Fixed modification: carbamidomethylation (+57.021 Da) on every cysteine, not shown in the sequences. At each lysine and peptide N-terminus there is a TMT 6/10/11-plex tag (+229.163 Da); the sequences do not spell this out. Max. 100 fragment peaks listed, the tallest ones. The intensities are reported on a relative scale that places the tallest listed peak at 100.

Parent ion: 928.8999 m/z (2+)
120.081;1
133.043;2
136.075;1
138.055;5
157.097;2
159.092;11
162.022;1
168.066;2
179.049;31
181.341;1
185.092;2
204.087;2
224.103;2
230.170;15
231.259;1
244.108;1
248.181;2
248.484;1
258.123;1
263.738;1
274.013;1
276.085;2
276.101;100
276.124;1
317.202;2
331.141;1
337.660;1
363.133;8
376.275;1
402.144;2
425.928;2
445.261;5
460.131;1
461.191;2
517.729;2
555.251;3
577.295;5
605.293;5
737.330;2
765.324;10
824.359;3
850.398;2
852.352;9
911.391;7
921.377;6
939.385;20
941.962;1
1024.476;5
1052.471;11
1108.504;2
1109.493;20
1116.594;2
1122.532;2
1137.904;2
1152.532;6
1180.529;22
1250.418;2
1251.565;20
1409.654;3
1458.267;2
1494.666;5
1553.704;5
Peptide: SQCCSSLGAAWGSPC (0.99)
Chemical formula: C72[13C]4H118N21[15N]O26S3 | Theoretical neutral mass: 1855.7854 Da | Intensity explained: 85% | Bond coverage: 13 of 14 | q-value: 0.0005 | Protein's organism: Homo sapiens | Observed mass: 1855.785 Da | Stretches of unproven order: W11-G12
Fragment annotation: [(133.043, "imm. C(cam)"), (157.097, "int SP-CO"), (159.092, "imm. W"), (179.049, "y1"), (185.092, "int SP"), (230.170, "intact tag"), (244.108, "int WG"), (258.123, "int AW"), (276.101, "y2"), (317.202, "b1"), (331.141, "int WGS"), (363.133, "y3"), (402.144, "y4-H2O"), (445.261, "b2"), (577.295, "a3"), (605.293, "b3"), (737.330, "a4"), (765.324, "b4"), (824.359, "a5"), (852.352, "b5"), (911.391, "a6"), (921.377, "b6-H2O"), (939.385, "b6"), (1024.476, "a7"), (1052.471, "b7"), (1109.493, "b8"), (1152.532, "a9"), (1180.529, "b9"), (1251.565, "b10"), (1494.666, "b12")]

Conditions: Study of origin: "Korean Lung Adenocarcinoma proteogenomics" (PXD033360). This one is from Homo sapiens. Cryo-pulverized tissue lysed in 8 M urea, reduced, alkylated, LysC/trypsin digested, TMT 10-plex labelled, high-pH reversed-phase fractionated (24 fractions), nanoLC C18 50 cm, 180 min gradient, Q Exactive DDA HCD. Experimental condition: material: lung tissue; clinical group: never-smoker lung adenocarcinoma without EGFR or ALK alteration; extract: tryptic peptides, high-pH reversed-phase fraction, global proteome; fraction: 12. The proteins were cleaved with trypsin. Acquisition details: instrument Q Exactive, fragmentation HCD.